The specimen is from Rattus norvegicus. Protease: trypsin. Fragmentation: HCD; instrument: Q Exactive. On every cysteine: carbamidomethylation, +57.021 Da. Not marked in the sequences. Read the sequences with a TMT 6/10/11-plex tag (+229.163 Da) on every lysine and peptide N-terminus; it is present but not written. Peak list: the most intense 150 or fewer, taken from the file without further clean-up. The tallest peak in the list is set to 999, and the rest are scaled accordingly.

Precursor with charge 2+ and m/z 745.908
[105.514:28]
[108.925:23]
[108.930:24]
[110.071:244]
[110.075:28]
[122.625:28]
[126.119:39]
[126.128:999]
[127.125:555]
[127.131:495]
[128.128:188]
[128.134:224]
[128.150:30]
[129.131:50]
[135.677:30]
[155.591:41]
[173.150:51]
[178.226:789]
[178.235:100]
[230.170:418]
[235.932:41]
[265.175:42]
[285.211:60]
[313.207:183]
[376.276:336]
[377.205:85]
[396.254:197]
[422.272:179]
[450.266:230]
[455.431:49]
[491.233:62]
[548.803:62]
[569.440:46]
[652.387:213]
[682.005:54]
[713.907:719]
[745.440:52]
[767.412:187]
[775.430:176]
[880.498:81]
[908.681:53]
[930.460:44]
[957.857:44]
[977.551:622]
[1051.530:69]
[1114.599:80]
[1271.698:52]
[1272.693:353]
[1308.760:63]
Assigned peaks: y1 = 376.276, y3 = 652.387, y4 = 767.412, y5 = 880.498, y6 = 977.551, y7 = 1114.599, b1 = 377.205, y7-H2O++ = 548.803, b2-CH4SO = 450.266, b5-CH4SO = 775.430, precursor-CH4SO++ = 713.907, imm H = 110.071, whole tag = 230.170, reporter ion = 126.119, reporter ion = 126.128, reporter ion = 127.125, reporter ion = 127.131, reporter ion = 128.128, reporter ion = 128.134, reporter ion = 129.131
ID: M(+15.99)HPIDFEK
Probability correct: 99%
Alternatives: nothing close
Modifications: oxidation on M1
Elemental formula: C62[13C]8H109N13[15N]2O18S
Monoisotopic mass: 1489.8005 Da
Explained intensity: 68%
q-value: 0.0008
Stretches of unproven order: F6-E7